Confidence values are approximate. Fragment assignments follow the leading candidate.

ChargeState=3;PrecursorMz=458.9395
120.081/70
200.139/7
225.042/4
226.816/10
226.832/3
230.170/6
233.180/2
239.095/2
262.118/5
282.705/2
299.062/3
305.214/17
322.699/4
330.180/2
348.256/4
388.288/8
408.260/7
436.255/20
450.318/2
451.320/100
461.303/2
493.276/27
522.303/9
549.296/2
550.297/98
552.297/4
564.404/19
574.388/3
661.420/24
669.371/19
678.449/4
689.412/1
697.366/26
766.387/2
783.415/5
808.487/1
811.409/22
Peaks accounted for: 451.320 y1 +K(+304.21) | 564.404 y2 +L | 282.705 y2++ | 678.449 y3 +N | 436.255 b1 +(+304.21)-M | 493.276 b2 +G | 550.297 b3 +G | 697.366 b4 +F | 811.409 b5 +N | 661.420 y3-NH3 | 808.487 y4-NH3 | 408.260 a1 | 522.303 a3 | 669.371 a4 | 783.415 a5 | 262.118 int(FN) | 120.081 immonium F | 305.214 tag ion
Rank 1: (+304.21)-MGGFNLK(+304.21), 0.99
Modifications: a TMTpro tag on the N-terminus and a TMTpro tag on K7; Molecular formula: C50[13C]14H105N11[15N]4O15S; Theoretical neutral mass: 1373.7986 Da; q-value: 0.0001; Neutral mass: 1373.797 Da; Order taken from the database: none

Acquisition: The protease here was trypsin. Instrument = Orbitrap Fusion Lumos.